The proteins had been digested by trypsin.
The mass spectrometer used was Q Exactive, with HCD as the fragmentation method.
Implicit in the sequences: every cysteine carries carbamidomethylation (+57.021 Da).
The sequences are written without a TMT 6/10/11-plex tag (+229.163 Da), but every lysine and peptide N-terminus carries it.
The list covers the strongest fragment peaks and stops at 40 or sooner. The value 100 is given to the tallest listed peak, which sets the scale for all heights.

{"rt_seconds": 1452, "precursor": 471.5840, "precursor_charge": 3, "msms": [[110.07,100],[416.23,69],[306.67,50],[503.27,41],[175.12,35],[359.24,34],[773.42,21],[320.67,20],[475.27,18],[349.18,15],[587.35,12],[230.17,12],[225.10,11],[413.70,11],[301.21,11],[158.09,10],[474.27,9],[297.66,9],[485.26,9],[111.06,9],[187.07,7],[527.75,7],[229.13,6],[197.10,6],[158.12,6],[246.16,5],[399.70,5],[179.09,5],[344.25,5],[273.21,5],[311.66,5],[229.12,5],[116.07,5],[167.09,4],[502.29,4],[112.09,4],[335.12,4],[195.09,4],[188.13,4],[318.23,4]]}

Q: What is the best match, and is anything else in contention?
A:
1. ADSHGELDLAR - 99%

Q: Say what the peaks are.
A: 175.12 (y1); 246.16 (y2); 359.24 (y3); 474.27 (y4); 587.35 (y5); 773.42 (y7); 301.21 (b1); 416.23 (b2); 503.27 (b3); 320.67 (b4 2+); 349.18 (b5 2+); 413.70 (b6 2+); 527.75 (b8 2+); 158.09 (y1-NH3); 229.13 (y2-NH3); 485.26 (b3-H2O); 311.66 (b4-H2O 2+); 273.21 (a1); 475.27 (a3); 167.09 (int(HG-CO)); 187.07 (int(GE)); 195.09 (int(HG)); 197.10 (int(SH-CO)); 225.10 (int(SH)); 229.12 (int(LD)); 110.07 (immonium H); 112.09 (immonium R-NH3); 230.17 (whole tag)

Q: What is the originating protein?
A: Acyl-coenzyme A thioesterase 1 (Acot1, O55137), residues 54 to 64 (other genes whose proteins hold it: 5).

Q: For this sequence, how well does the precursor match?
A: theoretical_mz=471.5826; error=+3.1 ppm.

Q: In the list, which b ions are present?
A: b1, b2, b3, b4, b5, b6 and b8.